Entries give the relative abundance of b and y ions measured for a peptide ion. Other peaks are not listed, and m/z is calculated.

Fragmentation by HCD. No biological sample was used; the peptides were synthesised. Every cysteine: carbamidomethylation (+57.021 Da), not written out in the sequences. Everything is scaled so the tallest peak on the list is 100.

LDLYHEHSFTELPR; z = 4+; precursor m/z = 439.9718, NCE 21
#1 m/z:136.589 i:6 assignment:y2++
#2 m/z:175.119 i:8 assignment:y1+
#3 m/z:193.132 i:3 assignment:y3++
#4 m/z:229.118 i:12 assignment:b2+
#5 m/z:272.172 i:100 assignment:y2+
#6 m/z:308.177 i:6 assignment:y5++
#7 m/z:332.491 i:2 assignment:b8+++
#8 m/z:342.202 i:2 assignment:b3+
#9 m/z:372.521 i:8 assignment:y9+++
#10 m/z:381.514 i:3 assignment:b9+++
#11 m/z:385.256 i:32 assignment:y3+
#12 m/z:415.196 i:6 assignment:b10+++
#13 m/z:454.717 i:5 assignment:b7++
#14 m/z:458.210 i:6 assignment:b11+++
#15 m/z:472.562 i:4 assignment:y11+++
#16 m/z:498.233 i:18 assignment:b8++
#17 m/z:505.266 i:1 assignment:b4+
#18 m/z:510.256 i:18 assignment:y12+++
#19 m/z:514.298 i:27 assignment:y4+
#20 m/z:528.256 i:2 assignment:b13+++
#21 m/z:548.599 i:89 assignment:y13+++
#22 m/z:558.278 i:7 assignment:y9++
#23 m/z:571.767 i:14 assignment:b9++
#24 m/z:615.346 i:23 assignment:y5+
#25 m/z:622.291 i:20 assignment:b10++
#26 m/z:626.807 i:7 assignment:y10++
#27 m/z:686.812 i:69 assignment:b11++
#28 m/z:708.339 i:9 assignment:y11++
#29 m/z:743.354 i:2 assignment:b12++
#30 m/z:762.414 i:3 assignment:y6+
#31 m/z:849.446 i:1 assignment:y7+
#32 m/z:908.426 i:2 assignment:b7+
#33 m/z:995.458 i:1 assignment:b8+

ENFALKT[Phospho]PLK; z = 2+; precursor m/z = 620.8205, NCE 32
#1 m/z:147.113 i:79 assignment:y1+
#2 m/z:244.093 i:93 assignment:b2+
#3 m/z:260.197 i:15 assignment:y2+
#4 m/z:357.250 i:100 assignment:y3+
#5 m/z:391.161 i:39 assignment:b3+
#6 m/z:425.744 i:8 assignment:y7++
#7 m/z:462.198 i:30 assignment:b4+
#8 m/z:499.278 i:22 assignment:y8++
#9 m/z:538.264 i:12 assignment:y4+
#10 m/z:556.299 i:18 assignment:y9++
#11 m/z:575.282 i:13 assignment:b5+
#12 m/z:666.359 i:38 assignment:y5+
#13 m/z:779.443 i:58 assignment:y6+
#14 m/z:850.480 i:65 assignment:y7+
#15 m/z:997.548 i:40 assignment:y8+

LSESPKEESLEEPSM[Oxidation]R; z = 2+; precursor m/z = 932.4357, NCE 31
#1 m/z:175.119 i:3 assignment:y1+
#2 m/z:201.123 i:2 assignment:b2+
#3 m/z:417.198 i:3 assignment:b4+
#4 m/z:506.239 i:15 assignment:y4+
#5 m/z:635.282 i:8 assignment:y5+
#6 m/z:675.814 i:2 assignment:y11++
#7 m/z:724.340 i:19 assignment:y12++
#8 m/z:764.324 i:3 assignment:y6+
#9 m/z:767.856 i:9 assignment:y13++
#10 m/z:771.388 i:4 assignment:b7+
#11 m/z:832.378 i:4 assignment:y14++
#12 m/z:875.894 i:4 assignment:y15++
#13 m/z:877.408 i:2 assignment:y7+
#14 m/z:900.431 i:100 assignment:b8+
#15 m/z:964.440 i:6 assignment:y8+
#16 m/z:1093.483 i:7 assignment:y9+
#17 m/z:1100.547 i:2 assignment:b10+
#18 m/z:1222.526 i:5 assignment:y10+
#19 m/z:1229.590 i:3 assignment:b11+
#20 m/z:1358.632 i:5 assignment:b12+
#21 m/z:1447.673 i:4 assignment:y12+

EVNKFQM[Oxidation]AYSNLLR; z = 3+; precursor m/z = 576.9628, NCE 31
#1 m/z:175.119 i:15 assignment:y1+
#2 m/z:229.118 i:6 assignment:b2+
#3 m/z:288.203 i:10 assignment:y2+
#4 m/z:383.216 i:4 assignment:y6++
#5 m/z:401.287 i:8 assignment:y3+
#6 m/z:492.253 i:3 assignment:y8++
#7 m/z:515.330 i:22 assignment:y4+
#8 m/z:556.282 i:2 assignment:y9++
#9 m/z:602.362 i:100 assignment:y5+
#10 m/z:629.816 i:2 assignment:y10++
#11 m/z:693.864 i:8 assignment:y11++
#12 m/z:746.383 i:2 assignment:b6+
#13 m/z:750.885 i:30 assignment:y12++
#14 m/z:765.425 i:55 assignment:y6+
#15 m/z:800.419 i:2 assignment:y13++
#16 m/z:836.462 i:26 assignment:y7+
#17 m/z:964.456 i:2 assignment:b8+
#18 m/z:983.498 i:5 assignment:y8+
#19 m/z:1111.556 i:3 assignment:y9+
#20 m/z:1258.625 i:4 assignment:y10+

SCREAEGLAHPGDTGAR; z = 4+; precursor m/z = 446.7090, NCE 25
#1 m/z:175.119 i:1 assignment:y1+
#2 m/z:202.589 i:2 assignment:b3++
#3 m/z:248.070 i:4 assignment:b2+
#4 m/z:267.110 i:7 assignment:b4++
#5 m/z:302.629 i:13 assignment:b5++
#6 m/z:303.178 i:4 assignment:y3+
#7 m/z:332.174 i:2 assignment:y10+++
#8 m/z:337.167 i:42 assignment:y7++
#9 m/z:351.181 i:1 assignment:y11+++
#10 m/z:367.150 i:15 assignment:b6++
#11 m/z:395.661 i:3 assignment:b7++
#12 m/z:404.171 i:2 assignment:b3+
#13 m/z:404.225 i:10 assignment:y4+
#14 m/z:405.696 i:11 assignment:y8++
#15 m/z:441.215 i:23 assignment:y9++
#16 m/z:452.203 i:1 assignment:b8++
#17 m/z:497.757 i:10 assignment:y10++
#18 m/z:512.922 i:26 assignment:y15+++
#19 m/z:519.252 i:3 assignment:y5+
#20 m/z:526.268 i:100 assignment:y11++
#21 m/z:533.214 i:10 assignment:b4+
#22 m/z:556.251 i:7 assignment:b10++
#23 m/z:566.266 i:25 assignment:y16+++
#24 m/z:576.274 i:9 assignment:y6+
#25 m/z:590.789 i:34 assignment:y12++
#26 m/z:604.251 i:22 assignment:b5+
#27 m/z:626.307 i:6 assignment:y13++
#28 m/z:673.326 i:39 assignment:y7+
#29 m/z:690.802 i:2 assignment:b13++
#30 m/z:733.293 i:6 assignment:b6+
#31 m/z:790.315 i:5 assignment:b7+
#32 m/z:810.385 i:2 assignment:y8+
#33 m/z:974.436 i:7 assignment:b9+

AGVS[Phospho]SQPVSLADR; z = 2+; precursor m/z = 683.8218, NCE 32
#1 m/z:175.119 i:9 assignment:y1+
#2 m/z:228.134 i:2 assignment:b3+
#3 m/z:290.146 i:2 assignment:y2+
#4 m/z:361.183 i:5 assignment:y3+
#5 m/z:379.214 i:3 assignment:y7++
#6 m/z:474.267 i:4 assignment:y4+
#7 m/z:561.299 i:14 assignment:y5+
#8 m/z:610.223 i:1 assignment:b6+
#9 m/z:660.367 i:4 assignment:y6+
#10 m/z:757.420 i:100 assignment:y7+
#11 m/z:885.479 i:10 assignment:y8+
#12 m/z:972.511 i:7 assignment:y9+
#13 m/z:1139.509 i:2 assignment:y10+

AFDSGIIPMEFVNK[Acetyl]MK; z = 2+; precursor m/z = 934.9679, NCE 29
#1 m/z:147.113 i:1 assignment:y1+
#2 m/z:219.113 i:3 assignment:b2+
#3 m/z:334.140 i:4 assignment:b3+
#4 m/z:421.172 i:1 assignment:b4+
#5 m/z:448.259 i:5 assignment:y3+
#6 m/z:478.193 i:12 assignment:b5+
#7 m/z:562.302 i:9 assignment:y4+
#8 m/z:583.291 i:3 assignment:y9++
#9 m/z:591.277 i:23 assignment:b6+
#10 m/z:639.833 i:1 assignment:y10++
#11 m/z:661.370 i:3 assignment:y5+
#12 m/z:704.361 i:5 assignment:b7+
#13 m/z:808.439 i:6 assignment:y6+
#14 m/z:937.481 i:3 assignment:y7+
#15 m/z:1068.522 i:3 assignment:y8+
#16 m/z:1165.574 i:100 assignment:y9+
#17 m/z:1278.658 i:25 assignment:y10+
#18 m/z:1448.764 i:3 assignment:y12+

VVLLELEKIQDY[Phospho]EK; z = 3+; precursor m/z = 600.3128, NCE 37
#1 m/z:147.113 i:22 assignment:y1+
#2 m/z:199.144 i:100 assignment:b2+
#3 m/z:276.155 i:9 assignment:y2+
#4 m/z:312.228 i:22 assignment:b3+
#5 m/z:502.228 i:19 assignment:y7++
#6 m/z:519.185 i:46 assignment:y3+
#7 m/z:566.750 i:8 assignment:y8++
#8 m/z:623.292 i:25 assignment:y9++
#9 m/z:634.212 i:46 assignment:y4+
#10 m/z:687.813 i:20 assignment:y10++
#11 m/z:744.355 i:24 assignment:y11++
#12 m/z:762.271 i:15 assignment:y5+
#13 m/z:800.897 i:29 assignment:y12++
#14 m/z:850.431 i:5 assignment:y13++
#15 m/z:875.355 i:72 assignment:y6+
#16 m/z:1003.450 i:43 assignment:y7+
#17 m/z:1132.492 i:20 assignment:y8+
#18 m/z:1245.576 i:22 assignment:y9+
#19 m/z:1374.619 i:8 assignment:y10+
#20 m/z:1487.703 i:3 assignment:y11+

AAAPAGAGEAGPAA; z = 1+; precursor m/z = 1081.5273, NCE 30
#1 m/z:214.119 i:4 assignment:b3+
#2 m/z:258.145 i:47 assignment:y3+
#3 m/z:311.171 i:11 assignment:b4+
#4 m/z:315.166 i:28 assignment:y4+
#5 m/z:382.208 i:9 assignment:b5+
#6 m/z:439.230 i:36 assignment:b6+
#7 m/z:510.267 i:34 assignment:b7+
#8 m/z:515.246 i:4 assignment:y6+
#9 m/z:567.289 i:16 assignment:b8+
#10 m/z:572.267 i:17 assignment:y7+
#11 m/z:643.305 i:6 assignment:y8+
#12 m/z:696.331 i:56 assignment:b9+
#13 m/z:700.326 i:18 assignment:y9+
#14 m/z:767.368 i:37 assignment:b10+
#15 m/z:771.363 i:4 assignment:y10+
#16 m/z:824.390 i:34 assignment:b11+
#17 m/z:868.416 i:100 assignment:y11+
#18 m/z:921.442 i:8 assignment:b12+
#19 m/z:939.453 i:20 assignment:y12+
#20 m/z:992.480 i:6 assignment:b13+

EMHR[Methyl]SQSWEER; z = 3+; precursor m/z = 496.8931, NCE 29
#1 m/z:175.119 i:14 assignment:y1+
#2 m/z:261.090 i:1 assignment:b2+
#3 m/z:304.162 i:30 assignment:y2+
#4 m/z:310.145 i:1 assignment:y4++
#5 m/z:392.182 i:6 assignment:b6++
#6 m/z:398.149 i:2 assignment:b3+
#7 m/z:417.691 i:5 assignment:y6++
#8 m/z:433.204 i:30 assignment:y3+
#9 m/z:528.738 i:1 assignment:b8++
#10 m/z:546.265 i:34 assignment:y8++
#11 m/z:593.259 i:3 assignment:b9++
#12 m/z:614.794 i:100 assignment:y9++
#13 m/z:619.283 i:23 assignment:y4+
#14 m/z:680.315 i:13 assignment:y10++
#15 m/z:706.315 i:40 assignment:y5+
#16 m/z:921.406 i:10 assignment:y7+